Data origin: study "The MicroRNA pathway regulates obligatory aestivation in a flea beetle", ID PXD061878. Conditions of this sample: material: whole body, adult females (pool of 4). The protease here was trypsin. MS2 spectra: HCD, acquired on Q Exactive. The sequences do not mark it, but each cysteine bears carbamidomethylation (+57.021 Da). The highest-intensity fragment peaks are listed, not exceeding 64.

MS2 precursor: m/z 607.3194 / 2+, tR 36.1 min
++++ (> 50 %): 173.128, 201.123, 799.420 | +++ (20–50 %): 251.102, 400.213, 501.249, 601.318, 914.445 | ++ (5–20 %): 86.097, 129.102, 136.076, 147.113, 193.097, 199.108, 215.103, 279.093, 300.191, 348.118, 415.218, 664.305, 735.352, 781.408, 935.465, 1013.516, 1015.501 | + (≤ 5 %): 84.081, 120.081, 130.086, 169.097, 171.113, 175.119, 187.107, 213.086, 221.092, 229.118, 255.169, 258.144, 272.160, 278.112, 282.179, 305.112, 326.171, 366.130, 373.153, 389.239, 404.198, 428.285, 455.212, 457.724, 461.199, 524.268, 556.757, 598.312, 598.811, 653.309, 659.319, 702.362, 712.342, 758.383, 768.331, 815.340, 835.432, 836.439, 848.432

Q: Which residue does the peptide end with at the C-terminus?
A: Lysine, i.e. K.

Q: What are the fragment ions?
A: 147.113 = y1 +K; 389.239 = y3 +LE; 601.318 = y5 +PD; 702.362 = y6 +T; 799.420 = y7 +P; 400.213 = y7++; 914.445 = y8 +D; 457.724 = y8++; 1013.516 = y9 +V; 201.123 = b2 +SL; 300.191 = b3 +V; 415.218 = b4 +D; 129.102 = y1-H2O; 130.086 = y1-NH3; 258.144 = y2-H2O; 781.408 = y7-H2O; 282.179 = b3-H2O; 173.128 = a2; 598.312 = p-H2O++; 598.811 = p-NH3++; 171.113 = int PT-CO; 187.107 = int VD-CO; 199.108 = int PT; 213.086 = int DP; 215.103 = int VD; 229.118 = int DL; 326.171 = int PDL; 455.212 = int PDLE; 524.268 = int PTPDL; 653.309 = int PTPDLE; 84.081 = imm. K-NH3; 86.097 = imm. L/I

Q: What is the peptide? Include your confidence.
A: SLVDPTPDLEK, 99%
Apparently also in the isolation window: DYSLAYPPCK (2+), giving 366.130 = b3; 404.198 = y3; 501.249 = y4; 735.352 = y6; 848.432 = y7; 935.465 = y8